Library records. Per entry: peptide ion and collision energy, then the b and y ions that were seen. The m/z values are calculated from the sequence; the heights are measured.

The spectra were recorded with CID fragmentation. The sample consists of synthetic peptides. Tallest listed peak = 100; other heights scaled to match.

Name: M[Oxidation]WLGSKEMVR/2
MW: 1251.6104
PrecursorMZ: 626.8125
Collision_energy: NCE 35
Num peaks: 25
175.119 1 y1
274.187 2 y2
334.122 27 b2
360.181 1 b6^2
375.202 1 y6^2
403.713 2 y7^2
405.228 15 y3
424.702 1 b7^2
447.206 36 b3
460.255 20 y8^2
490.222 3 b8^2
504.228 7 b4
534.270 17 y4
539.757 4 b9^2
553.295 16 y9^2
591.260 10 b5
662.365 11 y5
719.354 4 b6
749.397 13 y6
806.419 100 y7
848.397 9 b7
919.503 62 y8
979.438 3 b8
1078.506 15 b9
1105.582 11 y9

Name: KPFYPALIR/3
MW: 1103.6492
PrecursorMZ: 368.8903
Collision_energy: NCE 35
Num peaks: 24
144.605 1 y2^2
175.119 3 y1
187.115 1 b3^2
201.147 14 y3^2
226.155 5 b2
268.647 1 b4^2
285.192 52 y5^2
288.203 39 y2
317.173 69 b5^2
352.692 84 b6^2
366.724 1 y6^2
373.223 3 b3
401.287 100 y3
409.234 27 b7^2
440.258 4 y7^2
465.776 2 b8^2
472.324 22 y4
488.784 3 y8^2
536.287 47 b4
569.377 10 y5
633.340 1 b5
704.377 18 b6
732.440 1 y6
817.461 1 b7

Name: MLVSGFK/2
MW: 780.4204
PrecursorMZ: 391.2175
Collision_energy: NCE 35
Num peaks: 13
147.113 1 y1
245.132 35 b2
269.155 1 y5^2
294.181 1 y2
325.697 1 y6^2
344.200 6 b3
351.203 3 y3
431.232 1 b4
438.235 16 y4
488.254 1 b5
537.303 100 y5
635.322 1 b6
650.387 27 y6

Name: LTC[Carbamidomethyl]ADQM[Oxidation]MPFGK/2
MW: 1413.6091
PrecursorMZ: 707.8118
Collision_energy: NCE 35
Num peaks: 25
204.134 2 y2
215.139 1 b2
351.203 5 y3
375.170 4 b3
427.699 2 y7^2
446.207 34 b4
448.255 62 y4
485.212 3 y8^2
520.731 2 y9^2
561.234 8 b5
579.296 17 y5
600.746 97 y10^2
651.270 22 y11^2
689.292 100 b6
726.331 7 y6
836.328 20 b7
854.390 19 y7
967.368 31 b8
969.417 15 y8
1040.454 19 y9
1064.421 3 b9
1200.485 14 y10
1211.489 7 b10
1268.511 10 b11
1301.532 1 y11